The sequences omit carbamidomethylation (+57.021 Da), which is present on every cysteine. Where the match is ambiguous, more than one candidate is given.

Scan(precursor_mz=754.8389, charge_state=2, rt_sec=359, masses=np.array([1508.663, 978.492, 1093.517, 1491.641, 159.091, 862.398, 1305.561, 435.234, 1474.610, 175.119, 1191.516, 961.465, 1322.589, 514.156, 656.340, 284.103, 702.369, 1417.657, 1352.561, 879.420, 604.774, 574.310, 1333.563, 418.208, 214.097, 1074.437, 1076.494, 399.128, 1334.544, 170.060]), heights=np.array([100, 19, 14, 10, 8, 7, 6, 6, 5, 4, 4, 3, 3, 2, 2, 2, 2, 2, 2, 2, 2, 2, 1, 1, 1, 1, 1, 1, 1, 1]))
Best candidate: WNDDVCQRPYR (confidence 99%)
Monoisotopic mass: 1507.6626 Da
Error: +0.4 ppm
Peak annotations:
mz,ion
175.119,y1 +R
435.234,y3 +PY
879.420,y6 +CQR
978.492,y7 +V
1093.517,y8 +D
604.774,y9 2+ +D
1322.589,y10 +N
1074.437,b8
1334.544,b10 +PY
418.208,y3-NH3
574.310,y4-NH3
702.369,y5-NH3
862.398,y6-NH3
961.465,y7-NH3
1076.494,y8-NH3
1191.516,y9-NH3
1305.561,y10-NH3
284.103,b2-NH3
399.128,b3-NH3
514.156,b4-NH3
1508.663,p
159.091,imm W

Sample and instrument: The digestion used trypsin. Acquired on Orbitrap Fusion Lumos.